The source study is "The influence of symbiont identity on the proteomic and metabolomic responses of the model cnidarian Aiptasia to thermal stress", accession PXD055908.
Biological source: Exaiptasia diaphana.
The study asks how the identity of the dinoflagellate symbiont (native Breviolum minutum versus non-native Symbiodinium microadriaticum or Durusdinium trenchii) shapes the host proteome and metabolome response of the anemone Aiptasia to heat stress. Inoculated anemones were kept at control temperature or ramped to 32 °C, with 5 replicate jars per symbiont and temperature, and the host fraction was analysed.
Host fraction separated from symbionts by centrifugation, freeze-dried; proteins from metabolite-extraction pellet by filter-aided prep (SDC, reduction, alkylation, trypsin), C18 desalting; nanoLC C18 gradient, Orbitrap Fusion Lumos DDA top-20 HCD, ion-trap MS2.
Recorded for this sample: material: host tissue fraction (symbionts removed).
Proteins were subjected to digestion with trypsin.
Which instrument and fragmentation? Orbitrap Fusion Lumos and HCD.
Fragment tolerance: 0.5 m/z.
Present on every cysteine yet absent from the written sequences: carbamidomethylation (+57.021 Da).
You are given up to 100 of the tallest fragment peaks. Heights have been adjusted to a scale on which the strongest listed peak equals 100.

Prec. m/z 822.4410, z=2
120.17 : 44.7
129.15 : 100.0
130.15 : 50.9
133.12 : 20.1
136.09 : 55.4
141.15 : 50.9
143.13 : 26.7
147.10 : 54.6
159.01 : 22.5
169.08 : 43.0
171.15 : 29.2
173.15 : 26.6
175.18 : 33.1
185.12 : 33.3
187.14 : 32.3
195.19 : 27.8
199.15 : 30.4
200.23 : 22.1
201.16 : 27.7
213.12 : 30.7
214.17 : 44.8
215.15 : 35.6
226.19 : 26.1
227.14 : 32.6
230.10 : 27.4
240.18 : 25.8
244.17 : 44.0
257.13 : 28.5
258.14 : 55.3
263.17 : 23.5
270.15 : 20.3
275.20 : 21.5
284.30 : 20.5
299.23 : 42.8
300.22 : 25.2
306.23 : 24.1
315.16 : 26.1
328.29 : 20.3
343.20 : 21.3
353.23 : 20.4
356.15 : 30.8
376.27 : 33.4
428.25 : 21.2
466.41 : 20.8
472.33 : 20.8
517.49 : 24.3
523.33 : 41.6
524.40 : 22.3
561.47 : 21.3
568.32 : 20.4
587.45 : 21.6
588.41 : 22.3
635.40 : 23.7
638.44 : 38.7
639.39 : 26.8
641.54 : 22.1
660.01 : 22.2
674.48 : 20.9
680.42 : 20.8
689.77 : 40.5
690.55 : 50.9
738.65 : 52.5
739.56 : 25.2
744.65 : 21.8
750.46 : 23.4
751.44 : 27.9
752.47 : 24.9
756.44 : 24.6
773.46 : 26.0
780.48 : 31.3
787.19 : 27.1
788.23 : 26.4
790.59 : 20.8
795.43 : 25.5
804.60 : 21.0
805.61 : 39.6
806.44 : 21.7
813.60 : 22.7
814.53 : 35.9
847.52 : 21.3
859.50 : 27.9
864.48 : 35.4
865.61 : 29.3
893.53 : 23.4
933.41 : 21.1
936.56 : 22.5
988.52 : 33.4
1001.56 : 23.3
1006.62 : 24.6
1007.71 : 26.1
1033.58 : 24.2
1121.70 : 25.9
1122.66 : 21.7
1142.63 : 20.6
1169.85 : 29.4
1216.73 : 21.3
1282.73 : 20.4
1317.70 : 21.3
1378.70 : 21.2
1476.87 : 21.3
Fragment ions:
m/z 147.10: y1
m/z 275.20: y2
m/z 376.27: y3
m/z 523.33: y4
m/z 638.44: y5
m/z 751.44: y6
m/z 864.48: y7
m/z 1001.56: y8
m/z 1216.73: y10
m/z 1317.70: y11
m/z 744.65: y13++
m/z 214.17: b3
m/z 428.25: b5
m/z 780.48: b8
m/z 893.53: b9
m/z 1006.62: b10
m/z 1121.70: b11
m/z 257.13: y2-H2O
m/z 847.52: y7-NH3
m/z 129.15: a2
m/z 299.23: a4
m/z 813.60: precursor-H2O++
m/z 120.17: immonium F
m/z 1122.66: b11 M+1
Shortlist:
#1 VGGITTNHLLDFTQK (99%)
PTMs: none | Molecular formula: C73H118N20O23 | Theoretical neutral mass: 1642.8679 Da | Precursor error: -0.3 ppm | Intensity explained: 27% | Bond coverage: 12 of 14 | Protein's organism: Exaiptasia diaphana | Precursor neutral mass: 1642.867 Da | Order taken from the database: V1-G2, T6-N7